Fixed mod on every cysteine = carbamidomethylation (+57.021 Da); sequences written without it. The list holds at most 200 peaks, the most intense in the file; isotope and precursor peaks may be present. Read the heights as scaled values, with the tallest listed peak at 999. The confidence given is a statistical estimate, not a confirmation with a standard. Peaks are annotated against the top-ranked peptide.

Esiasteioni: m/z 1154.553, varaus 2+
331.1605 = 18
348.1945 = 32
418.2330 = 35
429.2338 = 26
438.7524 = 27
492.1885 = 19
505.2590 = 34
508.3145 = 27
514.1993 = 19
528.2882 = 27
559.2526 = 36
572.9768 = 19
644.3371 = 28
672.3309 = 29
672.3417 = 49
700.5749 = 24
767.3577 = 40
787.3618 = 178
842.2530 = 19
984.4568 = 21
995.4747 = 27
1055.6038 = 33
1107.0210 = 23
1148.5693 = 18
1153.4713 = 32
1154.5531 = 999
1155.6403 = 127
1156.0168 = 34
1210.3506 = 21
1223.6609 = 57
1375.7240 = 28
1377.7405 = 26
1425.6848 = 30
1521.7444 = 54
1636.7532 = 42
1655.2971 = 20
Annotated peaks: 418.2330 -> y_4+, 505.2590 -> y_5+, 767.3577 -> y_7+, 1521.7444 -> y_14+, 1636.7532 -> y_15+, 429.2338 -> b_4+, 672.3309 -> b_6+, 787.3618 -> b_7+, 644.3371 -> a_6+, 1154.5531 -> p++
Leading candidate: IDISGWDPSETLNLFDSAEAK - good, 90%
Molecular formula: C102H154N24O37
Bonds covered: 6 of 20
Observed mass: 2307.091 Da
Order not shown by the fragments: I1-S4, G5-W6, P8-L14, F15-D16, A18-K21

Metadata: The sample was prepared from Arabidopsis thaliana. Conditions of this sample: extract: IgG bead affinity purification, in-gel tryptic digest. The enzyme used for digestion was trypsin. Spectra from maXis.